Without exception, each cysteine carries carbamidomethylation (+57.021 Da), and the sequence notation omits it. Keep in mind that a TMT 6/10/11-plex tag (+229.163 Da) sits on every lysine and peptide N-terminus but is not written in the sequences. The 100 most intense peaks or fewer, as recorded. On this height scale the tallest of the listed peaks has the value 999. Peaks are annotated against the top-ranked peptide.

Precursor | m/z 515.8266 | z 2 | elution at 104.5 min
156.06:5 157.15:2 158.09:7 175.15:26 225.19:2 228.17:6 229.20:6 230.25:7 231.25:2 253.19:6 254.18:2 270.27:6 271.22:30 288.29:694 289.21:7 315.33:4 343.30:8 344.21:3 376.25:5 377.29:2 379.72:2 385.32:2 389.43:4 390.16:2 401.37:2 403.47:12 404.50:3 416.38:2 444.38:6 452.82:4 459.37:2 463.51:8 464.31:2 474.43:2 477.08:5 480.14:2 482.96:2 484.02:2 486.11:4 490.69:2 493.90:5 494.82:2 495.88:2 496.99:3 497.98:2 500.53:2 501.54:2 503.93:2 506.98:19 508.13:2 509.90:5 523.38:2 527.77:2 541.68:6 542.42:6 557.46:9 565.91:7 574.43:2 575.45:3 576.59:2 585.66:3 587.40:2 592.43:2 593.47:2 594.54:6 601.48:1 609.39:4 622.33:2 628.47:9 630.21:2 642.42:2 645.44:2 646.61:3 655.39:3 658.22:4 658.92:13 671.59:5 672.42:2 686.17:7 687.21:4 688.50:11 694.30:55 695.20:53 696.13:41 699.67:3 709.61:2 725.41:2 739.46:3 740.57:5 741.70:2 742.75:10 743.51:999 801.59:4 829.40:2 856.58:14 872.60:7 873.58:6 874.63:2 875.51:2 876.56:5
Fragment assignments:
mz,ion
175.15,y1 +R
288.29,y2 +L
743.51,b5
271.22,y2-NH3
Sequence: LTLADLR [98%]
Chemical formula: C43[13C]4H84N11[15N]O13
Precursor mass error: +0.1 ppm
Bonds covered: 2 of 6
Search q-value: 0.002
Protein match: Transcription termination factor 2 (TTF2, Q9UNY4)
Location: 1151-1157
Species: Homo sapiens
Observed mass: 1029.639 Da
Order not fixed by the main ion series: L1-D5

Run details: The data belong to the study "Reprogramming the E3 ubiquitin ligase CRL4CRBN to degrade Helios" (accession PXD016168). The analysed material came from Homo sapiens. The sample: run type: fraction series; strain: Jurkat; material: cells; health: T-cell acute lymphoblastic leukemia cell line; time: 4 hours; tmt channels: vehicle (DMSO) x3, ALV1 1 µM, ALV2 1 µM; fraction: 14. Digestion of the proteins employed trypsin. How were the spectra acquired? On Orbitrap Fusion Lumos, using CID. The fragment scans are low resolution (about ±0.5 m/z).